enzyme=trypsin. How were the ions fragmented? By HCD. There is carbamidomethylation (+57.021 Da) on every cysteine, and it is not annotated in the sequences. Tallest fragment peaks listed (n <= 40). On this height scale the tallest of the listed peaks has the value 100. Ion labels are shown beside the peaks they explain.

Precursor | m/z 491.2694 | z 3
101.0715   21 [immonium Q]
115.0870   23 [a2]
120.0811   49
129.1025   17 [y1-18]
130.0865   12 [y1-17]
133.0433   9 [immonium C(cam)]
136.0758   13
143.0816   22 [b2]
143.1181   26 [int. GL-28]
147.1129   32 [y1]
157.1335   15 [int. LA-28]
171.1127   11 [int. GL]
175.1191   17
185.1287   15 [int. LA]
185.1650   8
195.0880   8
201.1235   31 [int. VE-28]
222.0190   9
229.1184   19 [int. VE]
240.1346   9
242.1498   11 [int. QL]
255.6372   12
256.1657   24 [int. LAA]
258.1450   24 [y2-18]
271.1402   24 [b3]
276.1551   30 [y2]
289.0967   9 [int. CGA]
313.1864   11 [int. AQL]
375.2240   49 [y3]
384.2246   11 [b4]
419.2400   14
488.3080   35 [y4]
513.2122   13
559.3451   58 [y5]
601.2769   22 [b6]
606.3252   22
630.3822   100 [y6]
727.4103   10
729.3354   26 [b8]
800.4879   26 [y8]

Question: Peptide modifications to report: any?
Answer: No modification to report.

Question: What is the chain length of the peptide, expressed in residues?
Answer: It has 15 residues.

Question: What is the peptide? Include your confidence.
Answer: AAQLCGAGLAAIVEK - 0.99

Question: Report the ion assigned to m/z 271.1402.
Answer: m/z 271.1402 corresponds to b3, i.e. the first 3 residues (AAQ), charge 1+.

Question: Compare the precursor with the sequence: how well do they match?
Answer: From the calculated m/z, 491.2694, an error of -0.1 ppm follows.

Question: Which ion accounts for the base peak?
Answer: m/z 630.3822: y6, the last 6 residues (AAIVEK), charge 1+.